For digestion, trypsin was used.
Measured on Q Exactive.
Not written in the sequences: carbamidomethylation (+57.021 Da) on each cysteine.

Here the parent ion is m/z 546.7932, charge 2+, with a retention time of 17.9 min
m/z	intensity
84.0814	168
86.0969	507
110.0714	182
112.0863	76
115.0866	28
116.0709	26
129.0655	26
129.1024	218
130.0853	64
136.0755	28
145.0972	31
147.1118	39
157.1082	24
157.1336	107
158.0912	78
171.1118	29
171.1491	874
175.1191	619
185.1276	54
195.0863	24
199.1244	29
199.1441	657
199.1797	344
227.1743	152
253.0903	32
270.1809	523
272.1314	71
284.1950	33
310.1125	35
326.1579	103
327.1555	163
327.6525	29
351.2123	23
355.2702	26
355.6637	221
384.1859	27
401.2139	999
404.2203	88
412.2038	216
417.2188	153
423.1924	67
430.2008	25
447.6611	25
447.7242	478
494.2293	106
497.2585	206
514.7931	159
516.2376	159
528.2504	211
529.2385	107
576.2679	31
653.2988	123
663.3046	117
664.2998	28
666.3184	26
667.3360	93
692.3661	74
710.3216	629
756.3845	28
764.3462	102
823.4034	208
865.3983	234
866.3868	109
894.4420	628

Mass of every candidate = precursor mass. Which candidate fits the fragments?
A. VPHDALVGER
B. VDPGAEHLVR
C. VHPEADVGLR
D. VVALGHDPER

Answer: D
Ion matches (b and y): 2 for A, 2 for B, 2 for C and 15 for D.

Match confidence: confident, 99%
Annotation:
imm. L/I	86.0969
imm. H	110.0714
imm. R-NH3	112.0863
y(1)-H2O	157.1082
internal-AL-CO	157.1336
y(1)-NH3	158.0912
internal-VA	171.1118
a(2)	171.1491
y(1)	175.1191
internal-AL	185.1276
internal-GH	195.0863
b(2)	199.1441
internal-HD	253.0903
b(3)	270.1809
internal-VAL	284.1950
internal-GHD	310.1125
y(5)++	327.1555
y(6)++	355.6637
y(3)-NH3	384.1859
y(3)	401.2139
y(7)++	412.2038
y(8)++	447.7242
y(9)++	497.2585
y(4)	516.2376
y(5)	653.2988
b(7)	692.3661
y(6)	710.3216
y(7)	823.4034
y(8)	894.4420